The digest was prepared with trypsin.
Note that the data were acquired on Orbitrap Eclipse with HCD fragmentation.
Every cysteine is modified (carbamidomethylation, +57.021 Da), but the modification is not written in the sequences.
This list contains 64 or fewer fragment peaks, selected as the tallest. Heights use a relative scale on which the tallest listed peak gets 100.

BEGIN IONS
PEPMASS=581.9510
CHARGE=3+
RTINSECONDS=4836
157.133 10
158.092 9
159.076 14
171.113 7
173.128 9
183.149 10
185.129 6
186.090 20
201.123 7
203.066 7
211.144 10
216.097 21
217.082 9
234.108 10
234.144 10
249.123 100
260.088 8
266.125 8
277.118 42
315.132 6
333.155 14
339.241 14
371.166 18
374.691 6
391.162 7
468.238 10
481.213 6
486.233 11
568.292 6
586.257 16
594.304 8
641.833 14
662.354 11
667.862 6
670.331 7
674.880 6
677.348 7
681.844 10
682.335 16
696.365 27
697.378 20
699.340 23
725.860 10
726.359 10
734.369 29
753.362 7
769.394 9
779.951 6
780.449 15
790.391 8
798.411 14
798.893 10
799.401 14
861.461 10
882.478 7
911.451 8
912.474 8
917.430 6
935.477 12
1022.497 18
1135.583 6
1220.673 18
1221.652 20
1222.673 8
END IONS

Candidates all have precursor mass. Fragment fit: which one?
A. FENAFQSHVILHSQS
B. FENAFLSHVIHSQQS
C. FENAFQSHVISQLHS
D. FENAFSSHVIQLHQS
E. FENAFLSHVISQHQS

The answer is FENAFLSHVISQHQS, option E. Counting the matched b and y ions gives 10 for A, 15 for B, 9 for C, 11 for D and 17 for E.

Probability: 99%
Labelled peaks:
249.123 a2+
277.118 b2+
734.369 y13++
699.340 y6+
216.097 y2-H2O+
186.090 y3++
1022.497 y9+
371.166 y3+
586.257 y5+
641.833 y11++
798.411 y7+
333.155 internal NAF
799.401 y14++ isotope
935.477 y8+
798.893 y14++
726.359 y13-NH3++ isotope
725.860 y13-NH3++
234.108 y2+
468.238 y8++
217.082 y2-NH3+
173.128 internal LS-CO
266.125 internal QH
677.348 y12++
391.162 b3+
201.123 internal LS
1135.583 y10+
315.132 internal ENA
481.213 y4-H2O+
568.292 y10++